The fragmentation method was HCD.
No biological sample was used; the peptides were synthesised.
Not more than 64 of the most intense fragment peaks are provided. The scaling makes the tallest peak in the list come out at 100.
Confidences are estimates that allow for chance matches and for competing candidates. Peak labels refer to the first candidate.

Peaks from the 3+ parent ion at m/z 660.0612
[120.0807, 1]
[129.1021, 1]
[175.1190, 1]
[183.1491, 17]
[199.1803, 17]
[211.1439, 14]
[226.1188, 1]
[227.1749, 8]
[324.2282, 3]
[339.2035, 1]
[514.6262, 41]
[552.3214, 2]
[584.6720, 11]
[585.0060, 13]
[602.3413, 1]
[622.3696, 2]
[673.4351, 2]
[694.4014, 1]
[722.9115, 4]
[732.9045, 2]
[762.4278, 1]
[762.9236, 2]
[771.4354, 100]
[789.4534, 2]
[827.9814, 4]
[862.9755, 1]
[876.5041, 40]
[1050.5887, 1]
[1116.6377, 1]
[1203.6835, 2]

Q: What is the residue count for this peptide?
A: Peptide length = 19 residues.

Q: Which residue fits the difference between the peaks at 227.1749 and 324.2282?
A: Observed 97.0533, residue mass 97.0528, matched to proline (P).

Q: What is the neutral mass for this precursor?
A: 1977.162 Da, i.e. (m/z − 1.00728) × 3.

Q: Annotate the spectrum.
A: 175.12 -> y1 +R; 673.44 -> y6; 1116.64 -> y10; 602.34 -> y11(2+) +S; 694.40 -> y13(2+) +AI; 722.91 -> y14(2+) +G; 771.44 -> y15(2+) +P; 827.98 -> y16(2+) +L; 552.32 -> y16(3+); 876.50 -> y17(2+) +P; 584.67 -> y17(3+); 622.37 -> y18(3+) +L; 227.17 -> b2 +LL; 324.23 -> b3 +P; 762.43 -> y15-H2O(2+); 762.92 -> y15-NH3(2+); 199.18 -> a2; 183.15 -> LP-CO internal; 211.14 -> LP internal; 226.12 -> PGA internal; 339.20 -> LPGA internal; 585.01 -> y17(3+) 13C

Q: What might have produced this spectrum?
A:
1. LLPLPGAISSQLDKASIVR	confident, 99%